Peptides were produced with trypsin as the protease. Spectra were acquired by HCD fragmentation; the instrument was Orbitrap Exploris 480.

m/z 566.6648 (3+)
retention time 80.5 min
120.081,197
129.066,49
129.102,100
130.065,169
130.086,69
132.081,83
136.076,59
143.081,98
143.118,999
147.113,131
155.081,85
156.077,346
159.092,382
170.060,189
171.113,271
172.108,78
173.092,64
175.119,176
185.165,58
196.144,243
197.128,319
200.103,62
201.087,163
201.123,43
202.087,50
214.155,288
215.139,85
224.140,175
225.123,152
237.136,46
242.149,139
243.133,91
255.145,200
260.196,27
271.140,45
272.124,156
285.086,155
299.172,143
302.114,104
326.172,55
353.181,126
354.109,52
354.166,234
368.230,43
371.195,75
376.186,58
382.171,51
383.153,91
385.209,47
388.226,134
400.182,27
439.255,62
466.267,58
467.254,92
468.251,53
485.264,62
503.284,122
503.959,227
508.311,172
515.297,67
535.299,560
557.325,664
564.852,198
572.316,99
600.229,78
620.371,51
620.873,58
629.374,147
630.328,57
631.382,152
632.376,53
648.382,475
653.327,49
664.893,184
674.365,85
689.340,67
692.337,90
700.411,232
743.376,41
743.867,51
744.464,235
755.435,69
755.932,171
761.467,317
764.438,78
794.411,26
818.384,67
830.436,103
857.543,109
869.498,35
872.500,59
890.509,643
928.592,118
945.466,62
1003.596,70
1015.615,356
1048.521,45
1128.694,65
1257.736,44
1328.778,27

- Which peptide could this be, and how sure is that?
  - GIQAAEISAILKDQIK: near certain

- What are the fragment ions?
  147.11 is y1, 260.20 is y2, 503.28 is y4, 631.38 is y5, 744.46 is y6, 857.54 is y7, 928.59 is y8, 1015.62 is y9, 508.31 is y9++, 1128.69 is y10, 564.85 is y10++, 1257.74 is y11, 629.37 is y11++, 1328.78 is y12, 664.89 is y12++, 700.41 is y13++, 764.44 is y14++, 171.11 is b2, 299.17 is b3, 129.10 is y1-H2O, 130.09 is y1-NH3, 485.26 is y4-H2O, 620.37 is y11-H2O++, 755.44 is y14-H2O++, 755.93 is y14-NH3++, 353.18 is b4-NH3, 143.12 is a2, 271.14 is int(QAA), 272.12 is int(AAE), 385.21 is int(AAEI), 400.18 is int(QAAE), 620.87 is y11-H2O++ isotope

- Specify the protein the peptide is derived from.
  ATP synthase subunit alpha (atpA, A1B8N8), residues 2 to 17.

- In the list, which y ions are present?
  y1, y2, y4, y5, y6, y7, y8, y9, y10, y11, y12, y13 and y14.

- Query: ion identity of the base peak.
  The peak at m/z 143.118 belongs to a2, i.e. the first 2 residues (GI), charge 1+, minus CO.

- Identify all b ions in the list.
  b2 and b3.